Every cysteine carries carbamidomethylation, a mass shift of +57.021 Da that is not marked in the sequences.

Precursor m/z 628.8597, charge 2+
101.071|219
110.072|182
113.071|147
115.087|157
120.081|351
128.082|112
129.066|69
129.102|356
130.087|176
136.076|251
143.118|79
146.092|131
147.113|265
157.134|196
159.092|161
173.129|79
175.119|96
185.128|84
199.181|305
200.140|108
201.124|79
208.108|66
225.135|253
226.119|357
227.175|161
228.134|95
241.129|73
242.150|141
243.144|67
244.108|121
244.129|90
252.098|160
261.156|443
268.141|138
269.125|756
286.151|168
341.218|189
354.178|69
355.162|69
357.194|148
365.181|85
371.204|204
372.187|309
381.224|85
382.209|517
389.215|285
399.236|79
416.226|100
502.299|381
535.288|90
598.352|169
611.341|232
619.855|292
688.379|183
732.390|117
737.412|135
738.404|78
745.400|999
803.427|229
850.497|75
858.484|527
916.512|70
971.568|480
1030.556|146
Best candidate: QR(cit)LLGWIQNK
Reliability: firm
Other possibilities: n/a
Modifications: citrullination on R2
Error: +0.9 ppm
Cleavages seen: 8 of 9
Precursor neutral mass: 1255.705 Da
Peaks accounted for:
101.071|219 = a1+
110.072|182 = unassigned
113.071|147 = unassigned
115.087|157 = unassigned
120.081|351 = unassigned
128.082|112 = unassigned
129.066|69 = unassigned
129.102|356 = y1-H2O+
130.087|176 = y1-NH3+
136.076|251 = unassigned
143.118|79 = unassigned
146.092|131 = unassigned
147.113|265 = y1+
157.134|196 = unassigned
159.092|161 = imm(W)
173.129|79 = unassigned
175.119|96 = unassigned
185.128|84 = unassigned
199.181|305 = internal-LL-CO
200.140|108 = unassigned
201.124|79 = unassigned
208.108|66 = unassigned
225.135|253 = unassigned
226.119|357 = unassigned
227.175|161 = internal-LL
228.134|95 = unassigned
241.129|73 = unassigned
242.150|141 = internal-IQ
243.144|67 = y2-H2O+
244.108|121 = internal-GW
244.129|90 = y2-NH3+
252.098|160 = unassigned
261.156|443 = y2+
268.141|138 = b2-H2O+
269.125|756 = b2-NH3+
286.151|168 = b2+
341.218|189 = unassigned
354.178|69 = unassigned
355.162|69 = unassigned
357.194|148 = internal-LGW
365.181|85 = unassigned
371.204|204 = y3-H2O+
372.187|309 = y3-NH3+
381.224|85 = b3-H2O+
382.209|517 = b3-NH3+
389.215|285 = y3+
399.236|79 = b3+
416.226|100 = unassigned
502.299|381 = y4+
535.288|90 = unassigned
598.352|169 = unassigned
611.341|232 = unassigned
619.855|292 = parent-H2O++
688.379|183 = y5+
732.390|117 = unassigned
737.412|135 = b6-H2O+
738.404|78 = unassigned
745.400|999 = y6+
803.427|229 = unassigned
850.497|75 = b7-H2O+
858.484|527 = y7+
916.512|70 = unassigned
971.568|480 = y8+
1030.556|146 = unassigned

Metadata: The origin of the sample is Homo sapiens. Conditions of this sample: material: saliva; clinical group: healthy; fraction: 1. The protease used was trypsin. Fragmented using HCD.